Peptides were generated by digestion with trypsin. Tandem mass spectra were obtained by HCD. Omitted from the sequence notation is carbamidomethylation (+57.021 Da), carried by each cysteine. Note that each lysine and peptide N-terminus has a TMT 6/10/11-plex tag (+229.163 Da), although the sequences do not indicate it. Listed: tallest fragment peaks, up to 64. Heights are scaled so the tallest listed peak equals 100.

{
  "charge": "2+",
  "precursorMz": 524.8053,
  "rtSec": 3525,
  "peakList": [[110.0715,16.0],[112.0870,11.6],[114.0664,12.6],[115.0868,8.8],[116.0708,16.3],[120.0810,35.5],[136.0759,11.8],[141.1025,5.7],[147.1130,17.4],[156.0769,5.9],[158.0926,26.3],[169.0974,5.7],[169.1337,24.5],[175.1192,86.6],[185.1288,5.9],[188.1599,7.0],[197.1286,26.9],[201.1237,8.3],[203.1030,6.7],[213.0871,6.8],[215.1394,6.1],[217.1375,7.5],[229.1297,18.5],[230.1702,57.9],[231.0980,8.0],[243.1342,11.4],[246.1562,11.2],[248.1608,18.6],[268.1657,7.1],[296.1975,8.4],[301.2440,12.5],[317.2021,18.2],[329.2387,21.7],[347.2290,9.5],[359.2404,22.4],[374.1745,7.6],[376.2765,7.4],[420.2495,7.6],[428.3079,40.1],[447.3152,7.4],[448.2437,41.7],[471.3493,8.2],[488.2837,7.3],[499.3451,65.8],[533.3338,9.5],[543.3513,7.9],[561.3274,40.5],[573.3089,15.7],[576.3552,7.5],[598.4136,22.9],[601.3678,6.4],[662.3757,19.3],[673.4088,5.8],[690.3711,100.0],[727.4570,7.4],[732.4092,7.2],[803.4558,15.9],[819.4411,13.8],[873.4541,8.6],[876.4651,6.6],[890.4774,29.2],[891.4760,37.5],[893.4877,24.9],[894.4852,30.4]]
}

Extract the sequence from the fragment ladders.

Precursor neutral mass is 1047.596 Da (m/z 524.8053, charge state 2+).

The y ladder begins at 19.018 (water plus a proton) and is read from the C-terminus:
y1 175.1192: +156.1014 = R
y2 246.1562: +71.0370 = A
y3 359.2404: +113.0842 = L/I
y4 488.2837: +129.0433 = E
y5 601.3678: +113.0841 = L/I
y6 732.4092: +131.0414 = M
Subtract the last y ion from the whole peptide (MH+): 316.19 = S with the terminal +229.16

b ladder, starting at 1.007 for a proton, read from the N-terminus:
b1 317.2021: +316.1948 = S with the terminal +229.16
b2 448.2437: +131.0416 = M
b3 561.3274: +113.0837 = L/I
b4 690.3711: +129.0437 = E
b5 803.4558: +113.0847 = L/I
Delta (MH+ - H2O - last b): 227.14 = a gap, perhaps A + R, or L/I + N, or Q + V

Sequence matched: SMIEIAR (theoretical mass 1047.595 Da). These steps cannot tell L from I.

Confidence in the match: 0.99
Interpreted peaks: y1 = 175.12; y2 = 246.16; y3 = 359.24; y4 = 488.28; y5 = 601.37; y6 = 732.41; b1 = 317.20; b2 = 448.24; b3 = 561.33; b4 = 690.37; b5 = 803.46; y1-NH3 = 158.09; y2-NH3 = 229.13; a2 = 420.25; a3 = 533.33; a4 = 662.38; internal MIE = 374.17; imm. R-NH3 = 112.09; whole tag = 230.17